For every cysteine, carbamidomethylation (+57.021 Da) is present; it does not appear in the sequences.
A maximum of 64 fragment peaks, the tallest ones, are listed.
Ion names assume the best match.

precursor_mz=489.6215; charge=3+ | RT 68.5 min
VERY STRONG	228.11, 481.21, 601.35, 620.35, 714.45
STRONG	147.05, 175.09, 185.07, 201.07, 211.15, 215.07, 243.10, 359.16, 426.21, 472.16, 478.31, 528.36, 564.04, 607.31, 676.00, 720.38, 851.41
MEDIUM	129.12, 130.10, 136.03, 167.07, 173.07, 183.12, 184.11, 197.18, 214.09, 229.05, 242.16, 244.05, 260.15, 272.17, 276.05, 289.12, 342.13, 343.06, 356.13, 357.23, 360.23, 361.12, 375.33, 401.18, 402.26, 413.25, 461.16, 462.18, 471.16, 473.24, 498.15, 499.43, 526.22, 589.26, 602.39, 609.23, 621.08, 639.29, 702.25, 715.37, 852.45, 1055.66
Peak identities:
y1 175.09
y3 359.16
y5 601.35
y6 714.45
y7 851.41
y7(2+) 426.21
y9 1055.66
y9(2+) 528.36
y10(2+) 564.04
y11(2+) 620.35
b2 228.11
y5 isotope 602.39
y6 isotope 715.37
y7 isotope 852.45
First choice: VQLAGFHILEALR
Chance of being right: 99%
Modifications: none
Formula: C68H111N19O17
Cleavages seen: 8 of 12
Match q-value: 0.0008
From protein: Unconventional myosin-XVIIIb (MYO18B, Q8IUG5)
Position in protein: 1242-1254
Order not fixed by the main ion series: V1-Q2, G5-F6, L9-E10, A11-L12

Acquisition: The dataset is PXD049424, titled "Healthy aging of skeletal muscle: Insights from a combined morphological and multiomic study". The sample under study is from Homo sapiens. Conditions of this sample: material: skeletal muscle biopsy; clinical group: healthy (no neuromuscular disorder); extract: whole tissue protein lysate, tryptic digest. The proteins were cleaved with trypsin. Instrument = Orbitrap Fusion Lumos; fragmentation = HCD. Expect fragment mass errors of up to 0.5 m/z.